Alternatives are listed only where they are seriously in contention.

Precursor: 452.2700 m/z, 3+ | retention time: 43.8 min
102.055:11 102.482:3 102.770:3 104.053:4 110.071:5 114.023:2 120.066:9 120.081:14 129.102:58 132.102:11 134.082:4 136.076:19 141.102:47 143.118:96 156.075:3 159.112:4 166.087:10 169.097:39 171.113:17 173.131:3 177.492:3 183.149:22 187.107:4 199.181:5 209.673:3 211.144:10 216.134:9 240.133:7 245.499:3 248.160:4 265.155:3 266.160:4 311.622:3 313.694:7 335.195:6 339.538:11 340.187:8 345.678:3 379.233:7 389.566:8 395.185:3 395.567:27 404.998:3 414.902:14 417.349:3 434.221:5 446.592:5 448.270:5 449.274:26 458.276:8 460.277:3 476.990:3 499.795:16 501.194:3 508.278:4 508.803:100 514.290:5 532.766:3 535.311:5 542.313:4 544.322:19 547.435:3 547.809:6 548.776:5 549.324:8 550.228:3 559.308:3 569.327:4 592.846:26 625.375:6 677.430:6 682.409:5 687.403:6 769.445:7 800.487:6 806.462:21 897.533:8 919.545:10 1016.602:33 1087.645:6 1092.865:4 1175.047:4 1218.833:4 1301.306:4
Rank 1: GLPAPIEKTISKT [firm]
Molecular formula: C61H107N15O19; Calculated monoisotopic mass: 1353.7868 Da; Precursor error: +1.0 ppm; Cleavages seen: 10 of 12; Protein match: Immunoglobulin heavy constant gamma 2 (IGHG2, P01859); Protein positions: 206-218; Precursor neutral mass: 1353.788 Da
Fragment assignments: y1-H2O = 102.055; y1 = 120.066; int(PA-CO) = 141.102; a2 = 143.118; int(PA) = 169.097; b2 = 171.113; int(LP-CO) = 183.149; int(LP) = 211.144; int(SK) = 216.134; y2 = 248.160; y5-H2O^2 = 266.160; y3 = 335.195; int(PIE) = 340.187; int(LPAP) = 379.233; y11^3 = 395.567; precursor-NH3^3 = 446.592; y4 = 448.270; y8^2 = 460.277; y9-H2O^2 = 499.795; int(PAPIE) = 508.278; y9^2 = 508.803; y10-H2O^2 = 535.311; y10^2 = 544.322; y5 = 549.324; int(PIEKT) = 569.327; y11^2 = 592.846; y6 = 677.430; int(PIEKTI) = 682.409; b8 = 806.462; y8 = 919.545; y9 = 1016.602; y10 = 1087.645

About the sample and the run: The origin of the sample is Homo sapiens. Acquired with HCD fragmentation.